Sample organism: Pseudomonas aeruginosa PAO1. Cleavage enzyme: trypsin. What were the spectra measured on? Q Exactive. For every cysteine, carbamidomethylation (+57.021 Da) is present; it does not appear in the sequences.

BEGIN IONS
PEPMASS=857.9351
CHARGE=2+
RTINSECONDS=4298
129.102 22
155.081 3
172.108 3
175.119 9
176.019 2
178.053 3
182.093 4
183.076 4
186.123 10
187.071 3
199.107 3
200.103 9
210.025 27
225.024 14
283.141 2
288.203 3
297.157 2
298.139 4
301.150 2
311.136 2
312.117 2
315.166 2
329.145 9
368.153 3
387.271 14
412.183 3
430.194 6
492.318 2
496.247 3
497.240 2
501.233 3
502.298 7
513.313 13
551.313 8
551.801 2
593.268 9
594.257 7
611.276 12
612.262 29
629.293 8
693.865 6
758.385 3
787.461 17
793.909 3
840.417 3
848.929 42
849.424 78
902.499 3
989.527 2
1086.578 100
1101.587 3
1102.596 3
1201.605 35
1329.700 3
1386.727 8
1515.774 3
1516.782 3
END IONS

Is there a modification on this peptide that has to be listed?
No, nothing to report.

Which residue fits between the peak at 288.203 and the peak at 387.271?
Here the gap is 99.068, a match for valine (V) with its residue mass of 99.068.

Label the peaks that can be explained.
m/z 172.108: a2
m/z 175.119: y1
m/z 182.093: b2-H2O
m/z 183.076: b2-NH3
m/z 186.123: internal-GK
m/z 187.071: internal-EG
m/z 200.103: b2
m/z 288.203: y2
m/z 297.157: internal-EGK-H2O
m/z 301.150: a3
m/z 311.136: b3-H2O
m/z 312.117: b3-NH3
m/z 315.166: internal-EGK
m/z 329.145: b3
m/z 368.153: b4-H2O
m/z 387.271: y3
m/z 430.194: internal-EGKD
m/z 496.247: b5-H2O
m/z 497.240: b5-NH3
m/z 502.298: y4
m/z 611.276: b6-H2O
m/z 612.262: b6-NH3
m/z 629.293: b6
m/z 693.865: y13++
m/z 758.385: y14++
m/z 787.461: y7
m/z 793.909: y15++
m/z 848.929: prec-H2O++
m/z 849.424: prec-NH3++
m/z 902.499: y8
m/z 989.527: y9
m/z 1086.578: y10
m/z 1201.605: y11
m/z 1329.700: y12
m/z 1386.727: y13
m/z 1515.774: y14
m/z 1516.782: y14 isotope

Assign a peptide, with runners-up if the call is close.
QAEGKDPSDATLDVIR, probability 99%